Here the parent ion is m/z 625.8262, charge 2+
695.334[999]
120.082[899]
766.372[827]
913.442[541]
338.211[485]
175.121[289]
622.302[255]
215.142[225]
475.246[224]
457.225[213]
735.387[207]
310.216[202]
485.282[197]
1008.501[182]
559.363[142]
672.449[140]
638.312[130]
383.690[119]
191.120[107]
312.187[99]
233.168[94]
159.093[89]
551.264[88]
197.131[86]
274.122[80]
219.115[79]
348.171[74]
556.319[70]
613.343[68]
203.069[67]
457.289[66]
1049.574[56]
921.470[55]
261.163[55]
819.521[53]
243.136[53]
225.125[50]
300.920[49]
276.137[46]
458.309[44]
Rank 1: EISWLAFNDR - 90%
Modifications: none; Chemical formula: C57H83N15O17; Theoretical neutral mass: 1249.6091 Da; Precursor mass error: +22.9 ppm; Share of listed intensity explained: 31%; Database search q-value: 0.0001; Precursor neutral mass: 1249.638 Da; Order taken from the database: E1-I2, F7-D9
Ion assignments: Imm-F = 120.08, Imm-W = 159.09, y1 = 175.12, a2 = 215.14, b2-H2O = 225.13, b2 = 243.14, y4 = 551.26, y5 = 622.30, y6 = 735.39, y7 = 921.47, y8 = 1008.50
Probable second peptide in the scan: SDDDFLTVIAR, 2+, precursor 626.32. Ions: b2 = 203.07, y5 = 559.36, y6 = 672.45, y7 = 819.52, y9 = 1049.57

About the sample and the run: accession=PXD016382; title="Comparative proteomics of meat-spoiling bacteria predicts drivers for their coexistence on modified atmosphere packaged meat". Sample details: material: bacterial cells; medium: meat simulation medium; time: exponential growth phase. The peptides result from digestion with trypsin. Acquisition: HCD on Q Exactive HF-X.